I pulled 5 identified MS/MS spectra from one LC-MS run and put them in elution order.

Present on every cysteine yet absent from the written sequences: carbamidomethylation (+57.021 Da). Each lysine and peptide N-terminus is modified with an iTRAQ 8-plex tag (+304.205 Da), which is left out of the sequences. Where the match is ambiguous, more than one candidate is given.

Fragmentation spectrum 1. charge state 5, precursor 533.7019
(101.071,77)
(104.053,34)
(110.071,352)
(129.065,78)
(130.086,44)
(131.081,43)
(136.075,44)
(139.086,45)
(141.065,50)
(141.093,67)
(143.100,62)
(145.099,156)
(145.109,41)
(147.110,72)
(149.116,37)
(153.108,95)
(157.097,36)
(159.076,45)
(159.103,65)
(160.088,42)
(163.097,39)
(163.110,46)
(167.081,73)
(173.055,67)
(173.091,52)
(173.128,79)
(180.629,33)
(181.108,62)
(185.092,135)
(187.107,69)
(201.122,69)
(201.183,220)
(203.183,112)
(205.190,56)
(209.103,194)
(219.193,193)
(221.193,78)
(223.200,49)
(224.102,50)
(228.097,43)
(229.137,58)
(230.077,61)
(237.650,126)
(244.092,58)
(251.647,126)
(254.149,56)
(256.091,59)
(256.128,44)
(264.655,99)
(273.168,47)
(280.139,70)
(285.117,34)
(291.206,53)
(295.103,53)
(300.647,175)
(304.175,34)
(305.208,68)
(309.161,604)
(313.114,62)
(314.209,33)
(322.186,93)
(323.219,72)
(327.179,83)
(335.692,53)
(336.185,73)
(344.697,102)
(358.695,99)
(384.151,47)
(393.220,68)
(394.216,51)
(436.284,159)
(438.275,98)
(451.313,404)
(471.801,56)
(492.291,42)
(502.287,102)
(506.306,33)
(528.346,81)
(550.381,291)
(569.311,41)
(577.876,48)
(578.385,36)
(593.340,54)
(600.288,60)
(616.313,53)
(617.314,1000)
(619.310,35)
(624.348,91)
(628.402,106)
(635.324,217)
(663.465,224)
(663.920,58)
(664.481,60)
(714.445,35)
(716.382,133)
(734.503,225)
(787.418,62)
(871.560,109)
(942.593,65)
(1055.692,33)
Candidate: TNDVAGDGTTTATVLAHAIVK at M+1, secure, 99%
Calculated monoisotopic mass: 2662.4751 Da
Neutral mass: 2663.473 Da (M+1 peak)
Order not shown by the fragments: T1-D3, V4-T10
Labelled peaks:
m/z 617.314: b3-H2O
m/z 451.313: y1
m/z 110.071: Imm-H
m/z 550.381: y2
m/z 734.503: y4
m/z 663.465: y3
m/z 635.324: b3
m/z 436.284: y5 2+
m/z 716.382: b4-H2O
m/z 871.560: y5
m/z 628.402: y9 2+
m/z 502.287: b2-H2O
m/z 322.186: internal LAH
m/z 528.346: y7 2+
m/z 280.139: internal AHA
m/z 305.208: intact tag
m/z 393.220: internal LAHA
m/z 942.593: y6
m/z 787.418: b5-H2O
m/z 230.077: internal GDG
m/z 663.920: y10 2+
m/z 244.092: internal AGD
m/z 471.801: y6 2+
m/z 577.876: y8 2+
m/z 714.445: y11 2+
m/z 1055.692: y7

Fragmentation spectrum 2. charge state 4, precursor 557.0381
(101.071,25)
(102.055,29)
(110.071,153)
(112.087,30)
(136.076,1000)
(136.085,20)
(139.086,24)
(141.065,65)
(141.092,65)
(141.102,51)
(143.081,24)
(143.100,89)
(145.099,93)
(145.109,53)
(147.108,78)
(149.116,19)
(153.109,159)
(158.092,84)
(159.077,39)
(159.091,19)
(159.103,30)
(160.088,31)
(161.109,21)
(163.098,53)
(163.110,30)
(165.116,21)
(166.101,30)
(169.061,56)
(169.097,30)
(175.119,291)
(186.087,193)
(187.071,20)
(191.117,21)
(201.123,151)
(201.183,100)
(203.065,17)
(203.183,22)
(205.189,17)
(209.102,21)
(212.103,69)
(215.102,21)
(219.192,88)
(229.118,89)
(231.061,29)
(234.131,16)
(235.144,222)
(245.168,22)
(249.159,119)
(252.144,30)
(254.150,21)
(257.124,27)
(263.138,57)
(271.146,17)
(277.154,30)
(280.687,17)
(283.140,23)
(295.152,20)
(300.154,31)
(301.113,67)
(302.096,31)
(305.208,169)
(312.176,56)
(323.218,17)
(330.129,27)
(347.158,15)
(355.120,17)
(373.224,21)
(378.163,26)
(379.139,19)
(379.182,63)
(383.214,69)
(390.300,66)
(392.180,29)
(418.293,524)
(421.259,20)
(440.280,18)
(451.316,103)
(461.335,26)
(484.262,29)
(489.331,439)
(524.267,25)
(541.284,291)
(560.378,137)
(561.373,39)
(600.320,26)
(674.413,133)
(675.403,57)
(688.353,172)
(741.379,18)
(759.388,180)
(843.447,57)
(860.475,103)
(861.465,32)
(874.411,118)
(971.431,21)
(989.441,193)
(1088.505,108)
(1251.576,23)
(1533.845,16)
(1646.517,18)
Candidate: LAANADLYVN[Deamidated]DAFGTAHR at M+1, probable, 90%
Calculated monoisotopic mass: 2223.1227 Da
Neutral mass: 2224.123 Da (M+1 peak)
Order not shown by the fragments: A5-D6
Labelled peaks:
m/z 136.076: Imm-Y
m/z 418.293: b1
m/z 489.331: b2
m/z 175.119: y1
m/z 541.284: y5
m/z 235.144: internal YV-CO
m/z 989.441: y9
m/z 186.087: internal AN
m/z 759.388: y7
m/z 688.353: y6
m/z 110.071: Imm-H
m/z 201.123: internal DL-CO
m/z 560.378: b3
m/z 674.413: b4
m/z 249.159: internal LY-CO
m/z 874.411: y8
m/z 1088.505: y10
m/z 860.475: b6
m/z 229.118: internal DL
m/z 158.092: y1-NH3
m/z 383.214: y3
m/z 301.113: internal NAD
m/z 390.300: a1
m/z 141.065: internal GT-H2O
m/z 843.447: b6-NH3
m/z 263.138: internal YV
m/z 312.176: y2
m/z 159.077: internal GT
m/z 302.096: internal N[Deamidated]DA
m/z 300.154: internal ADL
m/z 277.154: internal LY
m/z 112.087: Imm-R-NH3
m/z 231.061: internal N[Deamidated]D
m/z 484.262: y4
m/z 392.180: internal DLY
m/z 257.124: internal AAN
m/z 330.129: internal VN[Deamidated]D
m/z 378.163: internal YVN[Deamidated]
m/z 461.335: a2
m/z 143.081: internal AA
m/z 1251.576: y11
m/z 209.102: internal AH
m/z 971.431: y9-H2O
m/z 215.102: internal VN[Deamidated]
m/z 187.071: internal AD
m/z 295.152: y2-NH3
m/z 741.379: y7-H2O
m/z 203.065: internal N[Deamidated]D-CO
m/z 271.146: y5 2+

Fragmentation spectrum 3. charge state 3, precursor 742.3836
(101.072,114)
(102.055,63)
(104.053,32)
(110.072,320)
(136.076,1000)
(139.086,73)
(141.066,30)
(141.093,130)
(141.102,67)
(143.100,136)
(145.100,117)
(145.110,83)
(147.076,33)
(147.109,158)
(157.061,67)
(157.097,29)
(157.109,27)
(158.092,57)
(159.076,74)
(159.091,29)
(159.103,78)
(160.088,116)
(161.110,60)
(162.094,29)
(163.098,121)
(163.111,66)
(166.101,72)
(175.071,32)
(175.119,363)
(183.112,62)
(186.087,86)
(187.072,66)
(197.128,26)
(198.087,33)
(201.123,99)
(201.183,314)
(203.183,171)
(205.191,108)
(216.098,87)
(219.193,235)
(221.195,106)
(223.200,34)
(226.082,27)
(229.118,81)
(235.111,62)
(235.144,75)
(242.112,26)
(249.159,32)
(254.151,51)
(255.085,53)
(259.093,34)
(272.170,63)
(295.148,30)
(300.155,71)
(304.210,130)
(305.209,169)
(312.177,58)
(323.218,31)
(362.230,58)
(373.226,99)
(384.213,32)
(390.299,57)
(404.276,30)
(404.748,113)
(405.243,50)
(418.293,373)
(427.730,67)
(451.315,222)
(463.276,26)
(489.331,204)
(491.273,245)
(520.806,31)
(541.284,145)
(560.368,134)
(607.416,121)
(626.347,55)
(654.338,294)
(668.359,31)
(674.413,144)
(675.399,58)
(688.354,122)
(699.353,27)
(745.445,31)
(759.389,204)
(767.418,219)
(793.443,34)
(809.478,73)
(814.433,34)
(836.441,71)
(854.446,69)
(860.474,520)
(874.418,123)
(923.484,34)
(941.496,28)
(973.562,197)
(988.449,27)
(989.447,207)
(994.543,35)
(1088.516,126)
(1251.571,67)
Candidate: LAANADLYVN[Deamidated]DAFGTAHR at M+1, probable, 90%
Calculated monoisotopic mass: 2223.1227 Da
Neutral mass: 2224.129 Da (M+1 peak)
Order not shown by the fragments: G14-A16
Labelled peaks:
m/z 136.076: Imm-Y
m/z 860.474: b6
m/z 418.293: b1
m/z 175.119: y1
m/z 110.072: Imm-H
m/z 989.447: y9
m/z 489.331: b2
m/z 759.389: y7
m/z 973.562: b7
m/z 541.284: y5
m/z 674.413: b4
m/z 560.368: b3
m/z 1088.516: y10
m/z 874.418: y8
m/z 688.354: y6
m/z 201.123: internal DL-CO
m/z 186.087: internal AN
m/z 229.118: internal DL
m/z 159.076: internal GT
m/z 300.155: internal ADL
m/z 1251.571: y11
m/z 187.072: internal AD
m/z 312.177: y2
m/z 158.092: y1-NH3
m/z 390.299: a1
m/z 745.445: b5
m/z 295.148: y2-NH3
m/z 141.066: internal GT-H2O
m/z 157.109: y1-H2O

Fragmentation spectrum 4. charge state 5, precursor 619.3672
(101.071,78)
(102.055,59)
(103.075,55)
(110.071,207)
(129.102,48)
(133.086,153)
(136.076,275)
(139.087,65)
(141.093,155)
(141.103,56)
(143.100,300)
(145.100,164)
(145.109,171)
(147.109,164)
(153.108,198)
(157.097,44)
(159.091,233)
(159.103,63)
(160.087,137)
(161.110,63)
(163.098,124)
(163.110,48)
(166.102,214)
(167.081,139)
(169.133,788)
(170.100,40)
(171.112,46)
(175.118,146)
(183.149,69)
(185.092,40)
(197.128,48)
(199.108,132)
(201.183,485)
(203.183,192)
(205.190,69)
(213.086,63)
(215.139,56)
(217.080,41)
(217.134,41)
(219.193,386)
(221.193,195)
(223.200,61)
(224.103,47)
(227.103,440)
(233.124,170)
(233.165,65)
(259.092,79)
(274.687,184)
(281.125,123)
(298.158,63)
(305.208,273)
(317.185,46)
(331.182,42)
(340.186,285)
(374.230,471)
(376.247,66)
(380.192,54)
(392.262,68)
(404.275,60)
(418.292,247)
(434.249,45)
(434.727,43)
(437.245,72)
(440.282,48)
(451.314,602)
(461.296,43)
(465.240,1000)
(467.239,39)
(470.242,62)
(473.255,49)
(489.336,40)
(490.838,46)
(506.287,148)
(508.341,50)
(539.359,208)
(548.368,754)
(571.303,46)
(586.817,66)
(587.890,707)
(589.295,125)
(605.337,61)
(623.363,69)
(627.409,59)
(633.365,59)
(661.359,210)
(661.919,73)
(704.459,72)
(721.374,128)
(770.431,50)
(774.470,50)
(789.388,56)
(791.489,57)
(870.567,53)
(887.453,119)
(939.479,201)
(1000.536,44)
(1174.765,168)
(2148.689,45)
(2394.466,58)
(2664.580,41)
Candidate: CPVPELLGGPSVFIFPPKPK at M+1, secure, 99%
Calculated monoisotopic mass: 3090.8072 Da
Neutral mass: 3091.800 Da (M+1 peak)
Order not shown by the fragments: P2-V3, P4-E5, L7-V12, F13-F15
Labelled peaks:
m/z 465.240: b1
m/z 548.368: y2
m/z 587.890: y5 2+
m/z 451.314: y1
m/z 340.186: internal PEL
m/z 305.208: intact tag
m/z 661.359: b3
m/z 539.359: y4 2+
m/z 274.687: y2 2+
m/z 1174.765: y5
m/z 887.453: b5
m/z 437.245: a1
m/z 392.262: y5 3+
m/z 627.409: internal PPK
m/z 102.055: Imm-E
m/z 633.365: a3
m/z 791.489: y8 2+
m/z 774.470: internal FPPK
m/z 490.838: y3 2+
m/z 1000.536: b6

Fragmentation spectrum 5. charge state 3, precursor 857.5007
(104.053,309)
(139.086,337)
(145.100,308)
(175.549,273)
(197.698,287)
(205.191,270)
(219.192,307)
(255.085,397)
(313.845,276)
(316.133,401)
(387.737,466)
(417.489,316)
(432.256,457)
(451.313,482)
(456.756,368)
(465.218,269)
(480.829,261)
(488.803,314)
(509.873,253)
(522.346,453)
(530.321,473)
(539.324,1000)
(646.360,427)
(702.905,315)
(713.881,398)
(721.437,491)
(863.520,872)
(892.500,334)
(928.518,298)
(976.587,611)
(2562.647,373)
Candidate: TTLTAAITMTLAALGNAQAK at M+1, probable, 90%
Calculated monoisotopic mass: 2568.4770 Da
Neutral mass: 2569.480 Da (M+1 peak)
Order not shown by the fragments: T1-T4, T8-L14, G15-Q18
Labelled peaks:
m/z 863.520: b6
m/z 976.587: b7
m/z 721.437: b4
m/z 451.313: y1
m/z 522.346: y2
m/z 892.500: y6
m/z 104.053: Imm-M

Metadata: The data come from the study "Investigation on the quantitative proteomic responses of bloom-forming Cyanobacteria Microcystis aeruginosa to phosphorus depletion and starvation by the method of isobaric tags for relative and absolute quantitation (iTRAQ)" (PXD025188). Source organism: Microcystis aeruginosa. The study asks how phosphorus limitation changes the proteome of the bloom-forming cyanobacterium Microcystis aeruginosa FACHB-905 and its microcystin production. Cultures were grown for 7 days at 5.4, 0.054 or 0 mg/L phosphorus, and biological replicates were combined in one 8-plex iTRAQ experiment. The runs are the 15 SCX fractions of that single labelled mixture. Cells ground in liquid nitrogen, TCA/acetone precipitation, SDT lysis, FASP trypsin digestion, 8-plex iTRAQ labelling, pooled, SCX fractionation into 15 fractions, C18 nanoLC-MS/MS (60 min) on Q Exactive, positive mode, top-10 HCD. Conditions of this sample: strain: FACHB-905; material: cells; medium: BG-11 with varied phosphorus; time: 7 days; mixed conditions: phosphorus 5.4 mg/L (2 replicates), 0.054 mg/L (3 replicates), 0 mg/L (3 replicates); fraction: SCX fraction 10. Enzymatic digestion was performed using trypsin. Instrument and fragmentation method: Q Exactive HF, HCD.